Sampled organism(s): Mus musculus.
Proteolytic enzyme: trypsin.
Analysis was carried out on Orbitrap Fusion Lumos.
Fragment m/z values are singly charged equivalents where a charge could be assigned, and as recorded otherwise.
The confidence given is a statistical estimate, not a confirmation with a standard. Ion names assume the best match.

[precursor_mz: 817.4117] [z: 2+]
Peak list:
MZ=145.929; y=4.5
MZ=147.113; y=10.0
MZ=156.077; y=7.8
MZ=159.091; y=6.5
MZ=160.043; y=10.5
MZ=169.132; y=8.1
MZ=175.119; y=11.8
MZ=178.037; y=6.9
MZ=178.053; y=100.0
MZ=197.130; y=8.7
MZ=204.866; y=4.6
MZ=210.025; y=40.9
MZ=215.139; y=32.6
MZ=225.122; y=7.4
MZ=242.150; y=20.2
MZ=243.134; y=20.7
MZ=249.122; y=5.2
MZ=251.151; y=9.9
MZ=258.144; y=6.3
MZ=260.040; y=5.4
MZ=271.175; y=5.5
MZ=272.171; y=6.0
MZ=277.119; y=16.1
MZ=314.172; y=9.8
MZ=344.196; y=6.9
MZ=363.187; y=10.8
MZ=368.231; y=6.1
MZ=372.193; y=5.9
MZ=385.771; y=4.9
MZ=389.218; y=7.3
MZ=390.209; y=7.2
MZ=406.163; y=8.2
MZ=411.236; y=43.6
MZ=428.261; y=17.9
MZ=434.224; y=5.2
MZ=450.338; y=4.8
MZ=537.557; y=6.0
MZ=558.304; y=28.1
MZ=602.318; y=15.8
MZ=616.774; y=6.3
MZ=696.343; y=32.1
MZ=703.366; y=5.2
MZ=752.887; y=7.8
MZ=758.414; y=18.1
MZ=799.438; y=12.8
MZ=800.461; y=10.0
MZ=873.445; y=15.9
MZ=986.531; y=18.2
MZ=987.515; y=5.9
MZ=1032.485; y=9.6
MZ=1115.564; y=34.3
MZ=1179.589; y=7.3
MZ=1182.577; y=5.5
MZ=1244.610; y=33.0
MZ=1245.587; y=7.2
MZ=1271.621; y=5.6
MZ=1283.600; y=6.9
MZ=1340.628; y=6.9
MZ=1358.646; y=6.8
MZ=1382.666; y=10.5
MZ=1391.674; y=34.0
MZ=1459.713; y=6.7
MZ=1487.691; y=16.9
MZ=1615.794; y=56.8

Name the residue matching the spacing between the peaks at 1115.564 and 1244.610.
Observed 129.046, residue mass 129.043, matched to glutamate (E).

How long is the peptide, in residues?
Length: 14 residues.

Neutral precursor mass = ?
Computed: 1632.809 Da. Method: (m/z − 1.00728) × 2.

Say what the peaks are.
147.11: y1 +K
363.19: y3 +SE
434.22: y4 +A
602.32: y6 +PA
758.41: y7 +R
873.45: y8 +D
986.53: y9 +L
1115.56: y10 +E
1244.61: y11 +E
1391.67: y12 +F
696.34: y12++
752.89: y13++ +L
243.13: b2 +EL
390.21: b3 +F
1032.49: b8
1271.62: b11 +PAA
1358.65: b12 +S
1487.69: b13 +E
258.14: y2-H2O
225.12: b2-H2O
372.19: b3-H2O
1182.58: b10-H2O
1340.63: b12-H2O
215.14: a2
1459.71: a13
406.16: int FEE

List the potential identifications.
ELFEELDRPAASEK
Probability correct: 90%
Could also be: n/a

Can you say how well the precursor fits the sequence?
Calculated m/z 817.4070 implies an error of +5.7 ppm.

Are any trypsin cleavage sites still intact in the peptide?
None.

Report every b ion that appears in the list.
b2, b3, b8, b11, b12 and b13.

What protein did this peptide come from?
DEAH (Asp-Glu-Ala-His) box polypeptide 37 (Dhx37, Q6NZL1), residues 804 to 817.